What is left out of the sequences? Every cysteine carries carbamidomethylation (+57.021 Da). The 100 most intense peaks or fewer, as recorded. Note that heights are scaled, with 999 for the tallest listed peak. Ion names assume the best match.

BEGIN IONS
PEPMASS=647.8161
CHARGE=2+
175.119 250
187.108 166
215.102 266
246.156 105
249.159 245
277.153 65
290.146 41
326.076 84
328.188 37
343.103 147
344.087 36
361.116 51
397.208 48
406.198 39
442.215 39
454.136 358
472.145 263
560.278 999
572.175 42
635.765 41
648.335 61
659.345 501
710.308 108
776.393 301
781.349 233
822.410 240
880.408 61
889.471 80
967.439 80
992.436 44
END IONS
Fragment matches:
* 175.119 = y1 +R
* 290.146 = y2 +N(deam)
* 710.308 = y6
* 781.349 = y7 +A
* 880.408 = y8 +V
* 967.439 = y9 +S
* 215.102 = b2 +DV
* 328.188 = b3 +L
* 397.208 = b4-H2O
* 187.108 = a2
First choice: DVLSVAFSADN(deam)R (99%)
Modifications: deamidation on N11
Precursor error: -1.9 ppm
Matched intensity: 26%
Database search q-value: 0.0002
From protein: Small ribosomal subunit protein RACK1 (rack-1, Q21215)
Protein positions: 113-124
Measured neutral mass: 1293.618 Da

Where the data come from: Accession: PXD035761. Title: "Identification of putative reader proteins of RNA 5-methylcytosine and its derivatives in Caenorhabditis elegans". Sample organism: Caenorhabditis elegans. Experimental condition: material: whole worm lysate, RNA bait pulldown; time: gravid adult; medium: NGM plates with E. coli HB101. The proteins underwent trypsin digestion. The mass spectrometer used for acquisition was Q Exactive. Fragment peaks have been charge-reduced to 1+ wherever their charge could be determined.